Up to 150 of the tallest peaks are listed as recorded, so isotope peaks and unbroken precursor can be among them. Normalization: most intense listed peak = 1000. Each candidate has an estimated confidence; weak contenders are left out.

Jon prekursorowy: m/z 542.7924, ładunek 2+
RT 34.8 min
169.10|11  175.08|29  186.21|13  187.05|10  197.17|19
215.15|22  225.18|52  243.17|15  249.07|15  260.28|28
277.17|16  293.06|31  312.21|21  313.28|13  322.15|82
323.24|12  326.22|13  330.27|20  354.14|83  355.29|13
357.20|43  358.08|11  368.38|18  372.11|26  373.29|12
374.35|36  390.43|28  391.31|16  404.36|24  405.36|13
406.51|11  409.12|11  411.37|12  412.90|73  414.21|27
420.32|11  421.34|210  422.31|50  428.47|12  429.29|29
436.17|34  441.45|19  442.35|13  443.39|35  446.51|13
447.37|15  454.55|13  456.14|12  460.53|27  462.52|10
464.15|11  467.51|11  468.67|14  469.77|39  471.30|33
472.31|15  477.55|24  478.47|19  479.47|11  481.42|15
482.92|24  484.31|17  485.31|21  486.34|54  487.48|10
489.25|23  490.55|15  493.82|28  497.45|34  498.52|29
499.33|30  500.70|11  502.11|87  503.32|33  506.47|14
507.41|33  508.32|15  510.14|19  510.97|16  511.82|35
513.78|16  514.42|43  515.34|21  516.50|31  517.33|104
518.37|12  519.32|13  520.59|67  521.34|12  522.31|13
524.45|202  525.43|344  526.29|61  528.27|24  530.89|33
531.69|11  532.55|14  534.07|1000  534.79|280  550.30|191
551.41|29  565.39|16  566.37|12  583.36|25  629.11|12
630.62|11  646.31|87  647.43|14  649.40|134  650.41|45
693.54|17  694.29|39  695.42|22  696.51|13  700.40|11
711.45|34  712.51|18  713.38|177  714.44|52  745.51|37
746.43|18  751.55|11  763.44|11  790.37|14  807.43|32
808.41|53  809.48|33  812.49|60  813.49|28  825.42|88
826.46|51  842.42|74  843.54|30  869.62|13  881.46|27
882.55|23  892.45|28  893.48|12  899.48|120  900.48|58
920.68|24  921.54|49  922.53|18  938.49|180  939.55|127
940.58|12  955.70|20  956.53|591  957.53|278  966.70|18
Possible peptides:
#1 KGSYFQNLK [99%]
Molecular formula: C50H77N13O14
Precursor mass error: -1.0 ppm
Intensity explained: 43%
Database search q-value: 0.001
Precursor neutral mass: 1083.570 Da
Order not fixed by the main ion series: none
Peak annotations: 260.28 (y2), 357.20 (y3-NH3), 358.08 (y3-NH3 iso1), 374.35 (y3), 436.17 (b4), 485.31 (y4-NH3), 534.07 (precursor-H2O 2+), 583.36 (b5), 649.40 (y5), 650.41 (y5 iso1), 711.45 (b6), 712.51 (b6 iso1), 807.43 (b7-H2O), 808.41 (b7-NH3), 809.48 (b7-NH3 iso1), 812.49 (y6), 813.49 (y6 iso1), 825.42 (b7), 826.46 (b7 iso1), 881.46 (y7-H2O), 899.48 (y7), 900.48 (y7 iso1), 921.54 (b8-NH3), 922.53 (b8-NH3 iso1), 938.49 (b8), 939.55 (b8 iso1), 956.53 (y8), 957.53 (y8 iso1)

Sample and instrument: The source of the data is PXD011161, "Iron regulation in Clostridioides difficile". The sample is from Clostridioides difficile 050-P50-2011. Sample conditions: material: cells (cytoplasmic proteome); genotype: wild type; treatment: high iron; dose: 15 µM iron; time: exponential growth phase; medium: Clostridium difficile minimal medium (CDMM). The peptides come from proteins digested with trypsin. MS/MS on LTQ Orbitrap Elite, fragmentation by CID. MS2 resolution: low (0.5 m/z tolerance).